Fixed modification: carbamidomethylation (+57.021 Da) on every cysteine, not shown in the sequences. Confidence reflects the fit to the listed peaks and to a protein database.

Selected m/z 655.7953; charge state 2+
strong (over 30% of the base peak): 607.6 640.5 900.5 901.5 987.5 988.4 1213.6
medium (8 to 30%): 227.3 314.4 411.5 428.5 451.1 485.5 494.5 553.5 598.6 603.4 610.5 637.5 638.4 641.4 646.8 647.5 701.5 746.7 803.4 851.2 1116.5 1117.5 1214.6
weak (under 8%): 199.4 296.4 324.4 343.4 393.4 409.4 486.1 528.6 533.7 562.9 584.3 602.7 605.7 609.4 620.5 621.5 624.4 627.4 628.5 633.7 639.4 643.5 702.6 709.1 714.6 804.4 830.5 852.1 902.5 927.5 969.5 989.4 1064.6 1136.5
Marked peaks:
ion	m/z
y4	553.5
y5 +S	640.5
y6 +Y	803.4
y7 +P	900.5
y7++	451.1
y8 +S	987.5
y8++	494.5
y9 +E	1116.5
y10 +P	1213.6
y10++	607.6
b3 +PPE	324.4
b4 +S	411.5
b10	1136.5
y8-H2O	969.5
y8-H2O++	485.5
a6	643.5
precursor-H2O++	646.8
y5 13C	641.4
y6 13C	804.4
y7 13C	901.5
y8 13C	988.4
y9 13C	1117.5
y10 13C	1214.6
First choice: PPESPYSCAFR
Probability correct: 99%
Alternatives: nothing close
Mods: only the fixed ones | Molecular formula: C58H83N15O18S | Calculated monoisotopic mass: 1309.5761 Da | Matched intensity: 65% | Backbone bonds with an ion: 8 of 10 | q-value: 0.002 | Cleavage: one end was not made by the enzyme

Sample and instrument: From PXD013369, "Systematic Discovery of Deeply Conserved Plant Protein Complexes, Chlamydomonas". Sample: Chlamydomonas reinhardtii. Proteins were cut into peptides with trypsin. Fragmentation method: CID. Low-resolution MS/MS; allow 0.5 m/z on fragment masses.